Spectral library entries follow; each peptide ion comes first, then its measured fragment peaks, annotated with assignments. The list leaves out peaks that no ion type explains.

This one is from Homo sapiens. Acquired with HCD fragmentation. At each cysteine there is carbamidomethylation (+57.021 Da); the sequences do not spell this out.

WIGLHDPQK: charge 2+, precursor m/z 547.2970
110.0723	8	imm(H)
129.1034	13	y1-H2O+
130.0873	9	y1-NH3+
147.1143	12	y1+
159.0928	39	imm(W)
226.1201	22	int(PQ)
253.0951	18	int(HD)
257.1613	2	y2-H2O+
258.1465	6	y2-NH3+
272.1775	100	a2+
275.1741	5	y2+
300.1717	12	b2+
308.1741	6	int(GLH)
312.6615	3	y5++
354.2177	8	y3-H2O+
355.2022	2	y3-NH3+
357.1947	9	b3+
366.1787	3	int(LHD)
372.2264	91	y3+
397.7117	3	y7++
423.2017	50	int(GLHD)
454.2568	6	y8++
487.2534	10	y4+
538.7834	12	prec-NH3++
624.3130	19	y5+
722.3627	16	b6+
737.3985	3	y6+
776.4146	3	y7-H2O+
794.4200	97	y7+
819.4217	2	b7+
907.5039	18	y8+
Confidence in the match: confident

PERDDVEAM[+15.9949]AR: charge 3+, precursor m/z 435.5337
158.0923	4	y1-NH3+
175.1189	15	y1+
199.1076	6	a2+
200.6189	3	y4-CH4SO++
227.1025	5	b2+
229.1292	3	y2-NH3+
232.6179	4	y4++
246.1561	24	y2+
249.6189	7	b4++
298.1277	3	b5-H2O++
307.1323	100	b5++
329.1930	25	y3-CH4SO+
356.6665	7	b6++
383.2035	5	b3+
387.1619	7	int(RDD)
393.1913	22	y3+
400.2303	69	y4-CH4SO+
414.2021	3	prec-CH4SO+++
421.1875	14	b7++
429.5322	2	prec-H2O+++
456.7079	4	b8++
464.2288	82	y4+
507.7519	2	y9-CH4SO++
516.2029	18	int(ERDD)
529.2732	46	y5-CH4SO+
539.7527	3	y9++
572.2704	6	y10-CH4SO++
575.2612	11	y5-H2O+
593.2710	61	y5+
604.2727	12	y10++
613.2578	67	b5+
628.3417	11	y6-CH4SO+
692.3395	12	y6+
694.3184	4	b6-H2O+
712.3260	43	b6+
841.3688	11	b7+
Confidence in the match: confident